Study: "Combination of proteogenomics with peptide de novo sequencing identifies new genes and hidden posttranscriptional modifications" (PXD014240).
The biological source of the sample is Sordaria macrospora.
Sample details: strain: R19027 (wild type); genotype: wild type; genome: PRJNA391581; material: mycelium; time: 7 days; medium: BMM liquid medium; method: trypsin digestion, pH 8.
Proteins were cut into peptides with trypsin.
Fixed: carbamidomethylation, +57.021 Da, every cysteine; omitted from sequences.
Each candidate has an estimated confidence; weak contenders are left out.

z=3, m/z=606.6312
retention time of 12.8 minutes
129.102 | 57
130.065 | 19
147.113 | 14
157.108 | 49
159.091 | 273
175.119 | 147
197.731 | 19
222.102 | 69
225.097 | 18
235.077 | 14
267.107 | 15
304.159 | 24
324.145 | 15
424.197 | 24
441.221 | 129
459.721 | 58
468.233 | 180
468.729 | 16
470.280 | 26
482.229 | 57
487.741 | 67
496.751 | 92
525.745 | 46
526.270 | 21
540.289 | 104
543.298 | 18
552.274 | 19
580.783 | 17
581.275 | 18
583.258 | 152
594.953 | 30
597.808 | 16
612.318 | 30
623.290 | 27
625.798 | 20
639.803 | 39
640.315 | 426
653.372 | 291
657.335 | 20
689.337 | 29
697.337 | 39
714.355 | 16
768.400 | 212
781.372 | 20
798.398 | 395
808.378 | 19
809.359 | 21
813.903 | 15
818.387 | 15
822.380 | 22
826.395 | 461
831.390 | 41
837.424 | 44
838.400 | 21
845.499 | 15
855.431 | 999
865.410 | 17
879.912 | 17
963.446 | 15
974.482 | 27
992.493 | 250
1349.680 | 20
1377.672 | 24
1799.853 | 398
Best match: RPGGASNWHSDLVHER (0.99)
Formula: C77H116N28O24 | Monoisotopic mass: 1816.8717 Da | Matched intensity: 80% | Cleavages seen: 11 of 15 | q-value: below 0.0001 | Organism: Sordaria macrospora | Measured neutral mass: 1816.872 Da | Residues the ladder does not order: P2-S6
Peak identities: [(175.119, "y1"), (304.159, "y2"), (441.221, "y3"), (540.289, "y4"), (653.372, "y5"), (768.400, "y6"), (855.431, "y7"), (992.493, "y8"), (496.751, "y8++"), (831.390, "y15++"), (526.270, "b6"), (640.315, "b7"), (826.395, "b8"), (963.446, "b9"), (482.229, "b9++"), (525.745, "b10++"), (583.258, "b11++"), (639.803, "b12++"), (1377.672, "b13"), (689.337, "b13++"), (822.380, "b15++"), (157.108, "y1-H2O"), (424.197, "y3-NH3"), (837.424, "y7-H2O"), (838.400, "y7-NH3"), (974.482, "y8-H2O"), (487.741, "y8-H2O++"), (580.783, "y9-H2O++"), (581.275, "y9-NH3++"), (623.290, "b7-NH3"), (808.378, "b8-H2O"), (809.359, "b8-NH3"), (612.318, "a7"), (798.398, "a8"), (225.097, "int. HS"), (267.107, "int. HE"), (324.145, "int. WH"), (159.091, "Imm-W")]